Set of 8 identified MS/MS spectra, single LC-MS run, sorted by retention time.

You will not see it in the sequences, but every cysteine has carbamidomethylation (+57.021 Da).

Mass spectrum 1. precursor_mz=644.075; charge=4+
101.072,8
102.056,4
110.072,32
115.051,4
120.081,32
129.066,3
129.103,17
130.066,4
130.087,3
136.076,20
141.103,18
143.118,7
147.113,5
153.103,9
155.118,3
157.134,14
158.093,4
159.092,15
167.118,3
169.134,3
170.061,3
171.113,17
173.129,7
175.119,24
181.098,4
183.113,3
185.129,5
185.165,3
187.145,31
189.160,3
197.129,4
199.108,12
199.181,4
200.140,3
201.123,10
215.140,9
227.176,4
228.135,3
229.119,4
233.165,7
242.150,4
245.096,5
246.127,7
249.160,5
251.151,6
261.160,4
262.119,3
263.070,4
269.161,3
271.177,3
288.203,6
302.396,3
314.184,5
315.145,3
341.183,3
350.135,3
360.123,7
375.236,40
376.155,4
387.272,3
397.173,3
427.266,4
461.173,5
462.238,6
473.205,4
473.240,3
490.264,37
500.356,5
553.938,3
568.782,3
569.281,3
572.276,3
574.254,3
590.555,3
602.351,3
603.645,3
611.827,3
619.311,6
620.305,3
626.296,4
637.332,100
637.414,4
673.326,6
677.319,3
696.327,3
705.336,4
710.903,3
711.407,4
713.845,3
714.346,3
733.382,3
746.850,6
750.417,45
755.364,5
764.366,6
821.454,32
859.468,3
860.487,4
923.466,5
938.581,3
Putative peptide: TPM(ox)DLVLHWQN(deam)GTK(gg)AIFDSLR [fairly confident]
Annotation:
101.072 → imm(Q)
110.072 → imm(H)
120.081 → imm(F)
157.134 → internal AI-CO
158.093 → y1-NH3
159.092 → imm(W)
171.113 → a2
173.129 → internal SL-CO
175.119 → y1
181.098 → b2-H2O
183.113 → internal SL-H2O
185.129 → internal AI
199.108 → b2
201.123 → internal SL
229.119 → internal DL
233.165 → internal IF-CO
245.096 → internal PM(ox)
251.151 → internal LH
261.160 → internal IF
263.070 → internal M(ox)D
271.177 → y2-NH3
288.203 → y2
314.184 → internal K(gg)A
315.145 → internal WQ
350.135 → internal FDS
360.123 → internal PM(ox)D
375.236 → y3
376.155 → internal M(ox)DL
397.173 → b4-CH4SO
427.266 → internal K(gg)AI
461.173 → b4
462.238 → b8++
473.205 → internal PM(ox)DL
473.240 → y4-NH3
490.264 → y4
572.276 → internal PM(ox)DLV
574.254 → b5
619.311 → b10++
620.305 → y5-NH3
637.332 → y5
673.326 → b6
696.327 → b12-H2O++
705.336 → b12++
746.850 → b13-H2O++
750.417 → y6
821.454 → y7
859.468 → b8-CH4SO
923.466 → b8

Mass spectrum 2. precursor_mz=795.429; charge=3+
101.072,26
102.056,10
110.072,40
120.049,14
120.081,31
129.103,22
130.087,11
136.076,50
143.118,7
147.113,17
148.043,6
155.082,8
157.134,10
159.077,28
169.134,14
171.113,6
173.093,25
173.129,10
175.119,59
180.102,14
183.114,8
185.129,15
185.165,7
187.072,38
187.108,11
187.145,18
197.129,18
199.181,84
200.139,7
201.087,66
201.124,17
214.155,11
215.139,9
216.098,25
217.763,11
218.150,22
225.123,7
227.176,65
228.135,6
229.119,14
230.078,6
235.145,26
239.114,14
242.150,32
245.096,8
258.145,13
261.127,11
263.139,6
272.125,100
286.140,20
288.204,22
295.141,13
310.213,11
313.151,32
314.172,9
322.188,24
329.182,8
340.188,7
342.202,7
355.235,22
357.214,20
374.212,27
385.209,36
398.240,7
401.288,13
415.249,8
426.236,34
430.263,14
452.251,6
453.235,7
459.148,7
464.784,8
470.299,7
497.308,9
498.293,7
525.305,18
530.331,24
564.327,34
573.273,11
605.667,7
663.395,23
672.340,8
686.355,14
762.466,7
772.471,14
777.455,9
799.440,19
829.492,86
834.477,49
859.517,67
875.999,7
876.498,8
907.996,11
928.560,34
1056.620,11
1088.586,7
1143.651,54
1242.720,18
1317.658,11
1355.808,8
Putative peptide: AEALIQLLDVNDNDPVVK(gg)FR picked at isotope +1 [confident]
Annotation:
101.072 → imm(Q)
102.056 → imm(E)
120.081 → imm(F)
173.093 → a2
175.119 → y1
201.087 → b2
272.125 → b3
314.172 → internal EAL
322.188 → y2
342.202 → internal LLD
355.235 → internal LIQ
357.214 → a4
385.209 → b4
430.263 → y6++
459.148 → internal NDND
470.299 → a5
498.293 → b5
564.327 → y3
663.395 → y4
762.466 → y5
859.517 → y6
1088.586 → y8
1317.658 → y10

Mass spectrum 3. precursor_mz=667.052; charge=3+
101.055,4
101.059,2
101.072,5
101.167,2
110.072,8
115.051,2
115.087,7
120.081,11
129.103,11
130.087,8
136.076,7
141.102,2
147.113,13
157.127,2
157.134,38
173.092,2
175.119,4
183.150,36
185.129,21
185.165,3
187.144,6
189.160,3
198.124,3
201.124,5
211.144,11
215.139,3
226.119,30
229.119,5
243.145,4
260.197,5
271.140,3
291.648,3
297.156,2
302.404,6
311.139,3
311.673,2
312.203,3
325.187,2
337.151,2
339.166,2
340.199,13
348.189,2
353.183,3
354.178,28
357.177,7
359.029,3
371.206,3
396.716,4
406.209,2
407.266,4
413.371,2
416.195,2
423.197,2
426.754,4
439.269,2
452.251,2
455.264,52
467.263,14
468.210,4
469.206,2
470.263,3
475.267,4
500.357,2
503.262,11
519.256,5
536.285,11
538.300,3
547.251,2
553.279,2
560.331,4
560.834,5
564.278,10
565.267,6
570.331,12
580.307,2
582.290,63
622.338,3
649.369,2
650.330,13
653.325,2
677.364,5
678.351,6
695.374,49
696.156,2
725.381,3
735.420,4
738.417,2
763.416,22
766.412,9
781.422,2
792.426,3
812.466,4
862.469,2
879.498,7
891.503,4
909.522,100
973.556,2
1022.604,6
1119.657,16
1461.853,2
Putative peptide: LAPQQLDIPIPK(gg)YFLK picked at isotope +1 [confident]
Annotation:
101.072 → imm(Q)
120.081 → imm(F)
129.103 → y1-H2O
130.087 → y1-NH3
136.076 → imm(Y)
147.113 → y1
157.134 → a2
185.129 → b2
260.197 → y2
297.156 → internal APQ
354.178 → internal PQQ
357.177 → internal QLD
407.266 → y3
455.264 → y6++
467.263 → internal PQQL
470.263 → internal QLDI
503.262 → internal PK(gg)Y
538.300 → b5
553.279 → internal K(gg)YF
560.331 → y8++
560.834 → y8++ isotope
570.331 → y4
582.290 → internal PQQLD
650.330 → internal PK(gg)YF
695.374 → internal PQQLDI
738.417 → a7
763.416 → internal PK(gg)YFL
766.412 → b7
812.466 → y5
862.469 → b8-NH3
879.498 → b8
909.522 → y6
1022.604 → y7
1119.657 → y8

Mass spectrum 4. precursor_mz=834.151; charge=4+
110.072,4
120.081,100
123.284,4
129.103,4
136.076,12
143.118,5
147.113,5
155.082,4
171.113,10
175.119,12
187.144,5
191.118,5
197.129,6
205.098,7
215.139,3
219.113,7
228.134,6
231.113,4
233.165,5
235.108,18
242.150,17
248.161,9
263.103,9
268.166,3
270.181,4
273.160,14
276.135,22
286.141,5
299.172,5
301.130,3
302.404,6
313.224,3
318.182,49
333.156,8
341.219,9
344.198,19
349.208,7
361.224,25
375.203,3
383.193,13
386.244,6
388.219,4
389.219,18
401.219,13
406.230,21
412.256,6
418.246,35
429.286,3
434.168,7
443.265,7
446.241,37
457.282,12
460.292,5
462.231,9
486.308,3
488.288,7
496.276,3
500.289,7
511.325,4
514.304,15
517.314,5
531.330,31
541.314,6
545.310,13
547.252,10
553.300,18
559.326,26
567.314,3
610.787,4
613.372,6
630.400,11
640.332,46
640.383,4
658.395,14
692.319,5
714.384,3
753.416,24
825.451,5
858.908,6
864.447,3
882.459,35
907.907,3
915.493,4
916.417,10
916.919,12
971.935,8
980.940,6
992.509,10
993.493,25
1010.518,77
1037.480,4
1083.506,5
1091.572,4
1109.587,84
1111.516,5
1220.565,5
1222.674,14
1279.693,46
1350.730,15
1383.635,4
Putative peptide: DFGNIPGIDLAFIEN(deam)GYIYHTK(gg)YDTADR [fairly confident]
Annotation:
110.072 → imm(H)
120.081 → imm(F)
136.076 → imm(Y)
175.119 → y1
235.108 → a2
263.103 → b2
434.168 → b4
462.231 → y4
547.252 → b5
610.787 → y9++
692.319 → y10++
858.908 → y13++
907.907 → y14-NH3++
916.417 → y14++
916.919 → y14++ isotope
971.935 → y15-H2O++
980.940 → y15++
1037.480 → y16++
1083.506 → y8
1220.565 → y9
1383.635 → y10

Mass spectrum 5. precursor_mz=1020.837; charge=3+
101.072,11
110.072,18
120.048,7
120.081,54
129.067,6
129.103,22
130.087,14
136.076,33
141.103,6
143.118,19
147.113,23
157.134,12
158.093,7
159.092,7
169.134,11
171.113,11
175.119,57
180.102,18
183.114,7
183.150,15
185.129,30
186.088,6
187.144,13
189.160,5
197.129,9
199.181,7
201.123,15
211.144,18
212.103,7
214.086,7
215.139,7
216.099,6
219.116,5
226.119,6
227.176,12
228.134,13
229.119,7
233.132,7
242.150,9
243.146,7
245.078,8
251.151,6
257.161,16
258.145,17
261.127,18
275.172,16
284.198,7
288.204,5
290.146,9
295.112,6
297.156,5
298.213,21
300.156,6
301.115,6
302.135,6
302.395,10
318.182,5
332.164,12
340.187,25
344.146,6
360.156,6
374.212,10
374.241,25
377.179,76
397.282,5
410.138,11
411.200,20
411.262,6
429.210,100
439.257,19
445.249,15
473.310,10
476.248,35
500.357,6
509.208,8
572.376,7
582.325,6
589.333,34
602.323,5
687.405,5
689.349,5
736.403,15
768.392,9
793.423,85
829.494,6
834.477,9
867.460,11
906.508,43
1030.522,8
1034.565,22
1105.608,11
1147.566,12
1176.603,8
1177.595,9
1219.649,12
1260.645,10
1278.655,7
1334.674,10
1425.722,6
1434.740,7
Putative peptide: DAK(gg)PLEVYSVDFM(ox)VDNAQLGFLVSDR picked at isotope +2 [confident]
Annotation:
101.072 → imm(Q)
120.081 → imm(F)
136.076 → imm(Y)
143.118 → internal LG-CO
158.093 → y1-NH3
171.113 → internal LG
175.119 → y1
183.150 → internal PL-CO
186.088 → internal NA
201.123 → internal EV-CO
211.144 → internal PL
229.119 → internal EV
242.150 → internal QL
290.146 → y2
295.112 → internal FM(ox)
301.115 → internal DNA
302.135 → internal SVD
318.182 → internal LGF
340.187 → internal PLE
360.156 → y3-NH3
377.179 → y3
410.138 → internal DFM(ox)
411.200 → b3-H2O
429.210 → b3
439.257 → internal PLEV
476.248 → y4
509.208 → internal VDFM(ox)
582.325 → internal K(gg)PLE
589.333 → y5
602.323 → internal PLEVY
689.349 → internal PLEVYS
736.403 → y6
768.392 → b6
793.423 → y7
867.460 → b7
906.508 → y8
1030.522 → b8
1034.565 → y9
1105.608 → y10
1219.649 → y11
1334.674 → y12

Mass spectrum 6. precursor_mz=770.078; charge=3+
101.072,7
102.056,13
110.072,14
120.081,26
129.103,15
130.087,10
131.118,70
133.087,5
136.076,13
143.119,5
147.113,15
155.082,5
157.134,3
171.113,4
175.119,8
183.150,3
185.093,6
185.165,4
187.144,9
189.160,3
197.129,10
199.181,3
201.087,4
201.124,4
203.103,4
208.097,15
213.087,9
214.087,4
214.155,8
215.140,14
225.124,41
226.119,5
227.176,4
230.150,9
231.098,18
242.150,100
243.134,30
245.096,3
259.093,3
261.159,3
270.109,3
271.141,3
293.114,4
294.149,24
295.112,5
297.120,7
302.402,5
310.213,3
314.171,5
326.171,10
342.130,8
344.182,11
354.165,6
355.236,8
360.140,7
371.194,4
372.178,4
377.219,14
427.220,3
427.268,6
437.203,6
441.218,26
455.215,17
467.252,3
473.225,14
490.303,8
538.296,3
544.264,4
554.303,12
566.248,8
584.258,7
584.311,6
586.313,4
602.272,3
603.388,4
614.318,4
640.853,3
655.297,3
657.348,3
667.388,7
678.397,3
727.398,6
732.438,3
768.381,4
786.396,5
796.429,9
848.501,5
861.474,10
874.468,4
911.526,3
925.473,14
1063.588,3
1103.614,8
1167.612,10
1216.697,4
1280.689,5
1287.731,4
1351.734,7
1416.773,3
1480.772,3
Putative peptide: LQLETEIEALK(gg)EELLFM(ox)K picked at isotope +1 [confident]
Annotation:
101.072 → imm(Q)
102.056 → imm(E)
120.081 → imm(F)
129.103 → y1-H2O
130.087 → y1-NH3
147.113 → y1
214.155 → a2
225.124 → b2-NH3
230.150 → y2-CH4SO
242.150 → b2
294.149 → y2
314.171 → internal IEA
326.171 → internal LET-H2O
342.130 → internal ETE-H2O
344.182 → internal LET
354.165 → internal EIE-H2O
355.236 → b3
360.140 → internal ETE
371.194 → internal QLE
372.178 → internal EIE
377.219 → y3-CH4SO
427.268 → internal ALK(gg)
441.218 → y3
467.252 → b4-NH3
473.225 → internal LETE
490.303 → y4-CH4SO
554.303 → y4
584.311 → y8++
603.388 → y5-CH4SO
614.318 → internal LK(gg)EE
640.853 → y9++
667.388 → y5
796.429 → y6
861.474 → y7-CH4SO
925.473 → y7
1103.614 → y8-CH4SO
1167.612 → y8
1216.697 → y9-CH4SO
1280.689 → y9
1287.731 → y10-CH4SO
1351.734 → y10
1416.773 → y11-CH4SO
1480.772 → y11

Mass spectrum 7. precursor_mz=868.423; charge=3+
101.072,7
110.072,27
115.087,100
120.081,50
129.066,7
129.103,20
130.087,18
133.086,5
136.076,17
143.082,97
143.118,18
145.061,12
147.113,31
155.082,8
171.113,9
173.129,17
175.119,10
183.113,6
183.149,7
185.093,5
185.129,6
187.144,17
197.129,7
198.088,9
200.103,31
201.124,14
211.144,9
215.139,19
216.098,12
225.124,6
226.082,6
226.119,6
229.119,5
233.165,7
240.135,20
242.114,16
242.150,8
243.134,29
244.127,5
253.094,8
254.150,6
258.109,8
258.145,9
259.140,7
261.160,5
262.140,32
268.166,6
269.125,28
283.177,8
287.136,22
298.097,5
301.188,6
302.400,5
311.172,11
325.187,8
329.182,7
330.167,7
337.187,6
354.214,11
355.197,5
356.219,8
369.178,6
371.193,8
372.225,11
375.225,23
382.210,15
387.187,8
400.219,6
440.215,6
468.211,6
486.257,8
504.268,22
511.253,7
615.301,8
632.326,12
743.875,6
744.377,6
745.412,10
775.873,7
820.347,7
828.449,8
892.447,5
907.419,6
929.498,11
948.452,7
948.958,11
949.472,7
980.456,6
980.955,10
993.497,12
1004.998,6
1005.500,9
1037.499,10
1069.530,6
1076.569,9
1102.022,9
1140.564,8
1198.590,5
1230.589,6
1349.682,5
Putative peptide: AAGSLELFFDHCLFTM(ox)LQELDK picked at isotope +2 [confident]
Annotation:
101.072 → imm(Q)
110.072 → imm(H)
115.087 → a2
120.081 → imm(F)
129.066 → internal AG
129.103 → y1-H2O
130.087 → y1-NH3
143.082 → b2
145.061 → internal GS
147.113 → y1
173.129 → internal SL-CO
183.113 → internal SL-H2O
198.088 → internal AGS-H2O
200.103 → b3
201.124 → internal SL
215.139 → internal LE-CO
216.098 → internal AGS
225.124 → internal LE-H2O
229.119 → internal LD
233.165 → internal LF-CO
240.135 → internal GSL-H2O
242.150 → internal LQ
243.134 → internal LE
244.127 → y2-H2O
253.094 → internal DH
258.109 → internal QE
258.145 → internal GSL
259.140 → a4
261.160 → internal LF
262.140 → y2
269.125 → b4-H2O
287.136 → b4
298.097 → internal HC
329.182 → internal AGSL
330.167 → internal SLE
356.219 → internal LEL
371.193 → internal LQE
372.225 → a5
375.225 → y3
382.210 → b5-H2O
387.187 → internal GSLE
400.219 → b5
486.257 → y4-H2O
504.268 → y4
511.253 → b6-H2O
615.301 → y5-NH3
632.326 → y5
743.875 → y12-CH4SO++
744.377 → y12-CH4SO++ isotope
745.412 → y6
775.873 → y12++
828.449 → y7-CH4SO
892.447 → y7
929.498 → y8-CH4SO
948.452 → y15-CH4SO++
948.958 → y15-CH4SO++ isotope
980.456 → y15++
980.955 → y15++ isotope
993.497 → y8
1076.569 → y9-CH4SO
1140.564 → y9
1349.682 → y11-CH4SO

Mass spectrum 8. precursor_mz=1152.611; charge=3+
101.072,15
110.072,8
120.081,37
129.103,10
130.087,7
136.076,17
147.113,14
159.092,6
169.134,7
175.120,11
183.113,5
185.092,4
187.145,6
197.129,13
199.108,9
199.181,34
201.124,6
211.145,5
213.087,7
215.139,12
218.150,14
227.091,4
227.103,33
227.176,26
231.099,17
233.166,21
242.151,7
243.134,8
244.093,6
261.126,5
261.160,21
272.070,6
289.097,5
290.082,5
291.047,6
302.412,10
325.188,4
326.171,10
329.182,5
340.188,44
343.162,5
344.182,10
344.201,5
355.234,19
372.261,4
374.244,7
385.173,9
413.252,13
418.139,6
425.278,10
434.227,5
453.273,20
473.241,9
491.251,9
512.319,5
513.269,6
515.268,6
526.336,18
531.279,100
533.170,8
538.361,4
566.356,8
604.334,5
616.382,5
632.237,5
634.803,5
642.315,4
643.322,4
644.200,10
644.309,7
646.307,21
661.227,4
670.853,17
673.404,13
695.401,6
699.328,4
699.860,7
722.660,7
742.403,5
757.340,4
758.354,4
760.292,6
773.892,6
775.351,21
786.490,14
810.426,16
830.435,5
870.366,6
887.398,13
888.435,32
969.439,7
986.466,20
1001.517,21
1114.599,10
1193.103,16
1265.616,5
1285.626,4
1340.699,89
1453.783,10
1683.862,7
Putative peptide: LIQCENEVGK(gg)LLFITEIPELILEDPSEAK picked at isotope +1 [confident]
Annotation:
101.072 → imm(Q)
120.081 → imm(F)
129.103 → y1-H2O
130.087 → y1-NH3
147.113 → y1
185.092 → internal PS
187.145 → internal IT-CO
197.129 → internal IT-H2O
199.108 → internal PE-CO
199.181 → a2
201.124 → y2-NH3
211.145 → internal IP
213.087 → internal DP
215.139 → internal IT
218.150 → y2
227.103 → internal PE
227.176 → b2
231.099 → internal TE
233.166 → internal LF-CO
242.151 → internal IQ
243.134 → internal EI
244.093 → internal EN
261.160 → internal LF
272.070 → internal CE-H2O
289.097 → internal QC
290.082 → internal CE
326.171 → internal ITE-H2O
329.182 → y3-H2O
340.188 → internal EIP
343.162 → internal NEV
344.182 → internal ITE
355.234 → b3
374.244 → internal LLF
385.173 → internal PSEA
413.252 → internal GK(gg)L
418.139 → internal QCE
434.227 → y4
453.273 → internal IPEL
491.251 → internal FITE
512.319 → internal VGK(gg)L
513.269 → y5-H2O
515.268 → b4
526.336 → internal GK(gg)LL
531.279 → y5
533.170 → internal CENE
566.356 → internal PELIL
616.382 → internal K(gg)LLF
634.803 → b10-NH3++
643.322 → b10++
644.309 → b5
646.307 → y6
670.853 → y12++
695.401 → internal PELILE
699.860 → b11++
757.340 → y7-H2O
758.354 → b6
775.351 → y7
870.366 → b7-NH3
887.398 → b7
888.435 → y8
969.439 → b8-NH3
986.466 → b8
1001.517 → y9
1114.599 → y10
1285.626 → b10
1340.699 → y12
1453.783 → y13
1683.862 → y15

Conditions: The sample was sourced from Homo sapiens. The sample: strain: U2OS; material: cells; treatment: MG132 (proteasome inhibitor); dose: 10 µM; time: 4 h; medium: DMEM with 10% fetal bovine serum; extract: diGly (K-ε-GG) antibody enrichment; fraction: pool P2. Proteolysis: trypsin. Spectra were recorded on Q Exactive using HCD fragmentation.